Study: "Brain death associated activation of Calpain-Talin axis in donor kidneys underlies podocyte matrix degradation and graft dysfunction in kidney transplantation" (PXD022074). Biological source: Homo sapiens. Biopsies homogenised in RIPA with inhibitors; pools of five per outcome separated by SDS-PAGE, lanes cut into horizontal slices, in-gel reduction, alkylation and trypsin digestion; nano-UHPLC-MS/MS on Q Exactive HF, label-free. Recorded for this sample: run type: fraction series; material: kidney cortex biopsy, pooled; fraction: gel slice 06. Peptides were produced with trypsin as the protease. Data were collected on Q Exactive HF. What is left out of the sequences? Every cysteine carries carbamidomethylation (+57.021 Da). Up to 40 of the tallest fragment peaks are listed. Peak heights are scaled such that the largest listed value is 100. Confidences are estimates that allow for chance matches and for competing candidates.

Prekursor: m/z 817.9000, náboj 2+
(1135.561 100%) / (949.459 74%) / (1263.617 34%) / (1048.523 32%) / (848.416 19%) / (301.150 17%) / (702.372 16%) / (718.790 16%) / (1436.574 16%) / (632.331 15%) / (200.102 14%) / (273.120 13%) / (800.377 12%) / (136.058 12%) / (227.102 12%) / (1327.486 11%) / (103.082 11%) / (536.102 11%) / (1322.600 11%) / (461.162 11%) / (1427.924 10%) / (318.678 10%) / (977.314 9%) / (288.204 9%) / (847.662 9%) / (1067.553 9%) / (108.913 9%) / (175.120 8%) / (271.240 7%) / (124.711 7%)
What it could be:
1. VSNAQSVTSERETNI - near certain, 99%
Modifications: none; Formula: C65H111N21O28; Intensity explained: 58%; Bond coverage: 7 of 14; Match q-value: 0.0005; Measured neutral mass: 1633.785 Da
Matched peaks: 632.331 = y5 | 848.416 = y7 | 949.459 = y8 | 1048.523 = y9 | 1135.561 = y10 | 1263.617 = y11 | 301.150 = b3 | 200.102 = AQ internal | 273.120 = SNA internal